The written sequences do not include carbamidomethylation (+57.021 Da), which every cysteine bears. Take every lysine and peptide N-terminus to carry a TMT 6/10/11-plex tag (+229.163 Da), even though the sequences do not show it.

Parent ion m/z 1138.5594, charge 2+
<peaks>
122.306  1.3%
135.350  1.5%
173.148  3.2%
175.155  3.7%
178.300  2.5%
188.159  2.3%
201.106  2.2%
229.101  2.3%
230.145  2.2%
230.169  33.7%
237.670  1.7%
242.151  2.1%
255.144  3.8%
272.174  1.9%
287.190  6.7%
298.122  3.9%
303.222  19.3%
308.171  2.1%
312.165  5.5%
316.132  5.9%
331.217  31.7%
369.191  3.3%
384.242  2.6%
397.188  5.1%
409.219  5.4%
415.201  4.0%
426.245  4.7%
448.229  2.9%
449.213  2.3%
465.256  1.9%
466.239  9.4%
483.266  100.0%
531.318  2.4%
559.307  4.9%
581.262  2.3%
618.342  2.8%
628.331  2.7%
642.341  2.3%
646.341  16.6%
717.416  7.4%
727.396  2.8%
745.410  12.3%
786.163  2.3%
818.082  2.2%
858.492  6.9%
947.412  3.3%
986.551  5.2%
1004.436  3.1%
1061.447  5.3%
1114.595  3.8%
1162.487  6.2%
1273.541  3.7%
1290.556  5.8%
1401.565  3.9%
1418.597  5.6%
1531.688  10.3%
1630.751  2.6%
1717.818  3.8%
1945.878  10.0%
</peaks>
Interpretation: TPMSVLQQTGGSMMDGPGPR (almost certain)
Modifications: only the fixed ones; Calculated monoisotopic mass: 2275.0962 Da; Matched intensity: 88%; Bond coverage: 13 of 19; Protein: Serine/arginine repetitive matrix protein 2 (Srrm2, Q8BTI8); Residues: 2096-2115; Taxon: Mus musculus; Measured neutral mass: 2275.104 Da; Residues whose order the peaks leave open: P2-M3, S12-D15, P17-G18, P19-R20
Identified fragments: {"272.174": "y2", "426.245": "y4", "483.266": "y5", "947.412": "y9", "1004.436": "y10", "1061.447": "y11", "1162.487": "y12", "1290.556": "y13", "1418.597": "y14", "1531.688": "y15", "1630.751": "y16", "1717.818": "y17", "1945.878": "y19", "331.217": "b1", "559.307": "b3", "646.341": "b4", "745.410": "b5", "858.492": "b6", "986.551": "b7", "1114.595": "b8", "255.144": "y2-17", "312.165": "y3-17", "409.219": "y4-17", "466.239": "y5-17", "581.262": "y6-17", "1273.541": "y13-17", "1401.565": "y14-17", "628.331": "b4-18", "727.396": "b5-18", "303.222": "a1", "531.318": "a3", "618.342": "a4", "717.416": "a5", "201.106": "internal-PM-28", "229.101": "internal-PM", "242.151": "internal-LQ", "298.122": "internal-PMS-18", "316.132": "internal-PMS", "415.201": "internal-PMSV", "230.169": "tag ion"}

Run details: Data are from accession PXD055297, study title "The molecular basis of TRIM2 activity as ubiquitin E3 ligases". The study covers Homo sapiens and Mus musculus. Recorded for this sample: method: TMT isobaric labelling, high pH reversed-phase fractionation, nanoLC-MS/MS DDA; fraction: fraction 3. The protease here was trypsin. Fragmentation was done with HCD.